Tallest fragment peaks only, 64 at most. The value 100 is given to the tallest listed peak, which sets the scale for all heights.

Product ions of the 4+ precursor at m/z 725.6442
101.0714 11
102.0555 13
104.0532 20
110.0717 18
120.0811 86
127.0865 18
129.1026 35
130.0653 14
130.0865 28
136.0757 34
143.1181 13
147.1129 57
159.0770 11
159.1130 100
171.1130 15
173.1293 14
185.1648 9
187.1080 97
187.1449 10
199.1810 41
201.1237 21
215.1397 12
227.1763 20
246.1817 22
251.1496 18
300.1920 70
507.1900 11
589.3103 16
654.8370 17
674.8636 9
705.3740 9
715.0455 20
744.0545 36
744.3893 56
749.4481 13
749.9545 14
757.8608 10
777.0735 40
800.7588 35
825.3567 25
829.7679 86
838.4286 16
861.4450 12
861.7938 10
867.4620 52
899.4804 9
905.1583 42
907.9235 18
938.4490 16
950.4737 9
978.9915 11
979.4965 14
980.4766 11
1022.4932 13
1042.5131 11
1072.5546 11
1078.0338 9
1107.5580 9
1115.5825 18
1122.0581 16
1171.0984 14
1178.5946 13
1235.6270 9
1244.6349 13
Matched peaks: 147.1129 = y1 +K | 246.1817 = y2 +V | 749.4481 = y12^2+ | 715.0455 = y18^3+ | 1115.5825 = y19^2+ +S | 744.0545 = y19^3+ | 777.0735 = y20^3+ +V | 800.7588 = y21^3+ +A | 829.7679 = y22^3+ +S | 867.4620 = y23^3+ +L | 905.1583 = y24^3+ +L | 187.1080 = b2 +SV | 300.1920 = b3 +L | 129.1026 = y1-18 | 130.0865 = y1-17 | 1235.6270 = y22-17^2+ | 159.1130 = a2 | 143.1181 = internal AV-28 | 159.0770 = internal SA | 171.1130 = internal AV | 173.1293 = internal LS-28 | 187.1449 = internal LT-28 | 199.1810 = internal LL-28 | 201.1237 = internal LS | 215.1397 = internal LT | 227.1763 = internal LL | 101.0714 = Q immonium | 102.0555 = E immonium | 744.3893 = y19^3+ iso1 | 749.9545 = y12^2+ iso1
Candidate: SVLLSAVSGEDTQDRTDRLLLTPWVK 90%
Mass error: +0.9 ppm
Explained intensity: 65%
Protein match: Eukaryotic translation initiation factor 3 subunit A (EIF3A, Q14152)
Protein positions: 126-151
Taxon: Homo sapiens
Observed mass: 2898.548 Da
Order not fixed by the main ion series: S1-V2, G9-D14, R15-W24

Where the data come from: Organism: Homo sapiens. Recorded for this sample: method: Q Exactive, LC-MS/MS. For these spectra the fragmentation method was HCD.